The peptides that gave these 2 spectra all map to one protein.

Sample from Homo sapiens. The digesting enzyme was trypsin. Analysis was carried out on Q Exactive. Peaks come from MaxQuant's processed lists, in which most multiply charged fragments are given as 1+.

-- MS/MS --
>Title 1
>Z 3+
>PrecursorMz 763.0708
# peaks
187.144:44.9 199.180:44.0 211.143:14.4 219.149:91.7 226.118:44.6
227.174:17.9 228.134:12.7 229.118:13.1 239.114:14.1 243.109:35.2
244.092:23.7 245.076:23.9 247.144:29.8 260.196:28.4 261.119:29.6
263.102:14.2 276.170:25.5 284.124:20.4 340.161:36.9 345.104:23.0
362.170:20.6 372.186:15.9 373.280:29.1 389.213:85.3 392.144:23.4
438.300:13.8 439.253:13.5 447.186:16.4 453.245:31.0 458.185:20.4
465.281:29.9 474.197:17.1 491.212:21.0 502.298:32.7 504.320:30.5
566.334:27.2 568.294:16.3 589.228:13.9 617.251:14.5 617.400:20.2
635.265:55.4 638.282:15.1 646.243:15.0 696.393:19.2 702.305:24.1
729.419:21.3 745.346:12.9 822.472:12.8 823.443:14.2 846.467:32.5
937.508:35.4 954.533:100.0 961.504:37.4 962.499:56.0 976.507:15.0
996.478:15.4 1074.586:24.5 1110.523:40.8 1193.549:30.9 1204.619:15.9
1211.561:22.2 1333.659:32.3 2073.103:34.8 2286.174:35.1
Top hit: VFDEFKPLVEEPQNLIKQN 0.99
Peaks accounted for:
  219.149 a2+
  243.109 y2-H2O+
  244.092 y2-NH3+
  247.144 b2+
  261.119 y2+
  340.161 int. PQN
  362.170 b3+
  372.186 y3-NH3+
  389.213 y3+
  392.144 int. FDE
  439.253 int. PLVE
  453.245 int. PQNL
  491.212 b4+
  502.298 y4+
  568.294 int. PLVEE
  638.282 b5+
  729.419 y6+
  937.508 y8-NH3+
  954.533 y8+
  976.507 b8+
  1204.619 b10+
  1333.659 b11+

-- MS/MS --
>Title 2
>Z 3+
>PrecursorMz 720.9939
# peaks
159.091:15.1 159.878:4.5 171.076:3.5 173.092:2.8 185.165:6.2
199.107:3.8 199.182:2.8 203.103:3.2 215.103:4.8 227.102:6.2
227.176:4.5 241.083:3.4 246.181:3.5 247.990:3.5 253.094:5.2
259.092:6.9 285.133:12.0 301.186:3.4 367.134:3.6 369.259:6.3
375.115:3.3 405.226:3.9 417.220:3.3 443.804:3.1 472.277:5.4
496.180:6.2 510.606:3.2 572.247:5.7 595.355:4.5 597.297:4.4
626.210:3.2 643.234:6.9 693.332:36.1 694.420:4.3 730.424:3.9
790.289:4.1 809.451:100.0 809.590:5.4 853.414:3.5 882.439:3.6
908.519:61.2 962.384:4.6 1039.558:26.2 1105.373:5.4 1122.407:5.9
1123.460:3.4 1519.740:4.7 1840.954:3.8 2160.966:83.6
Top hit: LVRPEVDVMC(cam)TAFHDNEE 0.99
Peaks accounted for:
  173.092 int. TA
  185.165 a2+
  199.107 int. PE-CO
  215.103 int. VD
  227.102 int. PE
  253.094 int. HD
  259.092 y2-H2O+
  285.133 int. FH
  367.134 int. HDN
  369.259 b3+
  405.226 b7++
  496.180 int. HDNE
  595.355 b5+
  626.210 y5-NH3+
  643.234 y5+
  694.420 b6+
  790.289 y6+
  809.451 b7+
  908.519 b8+
  962.384 y8+
  1039.558 b9+
  1105.373 y9-NH3+
  1122.407 y9+
  2160.966 precursor+

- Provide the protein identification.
  Albumin (ALB, P02768).

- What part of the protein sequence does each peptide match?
  LVRPEVDVMCTAFHDNEE (139-156), VFDEFKPLVEEPQNLIKQN (397-415).

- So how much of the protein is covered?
  The sequence coverage is 37 of 609 residues, equal to 6%.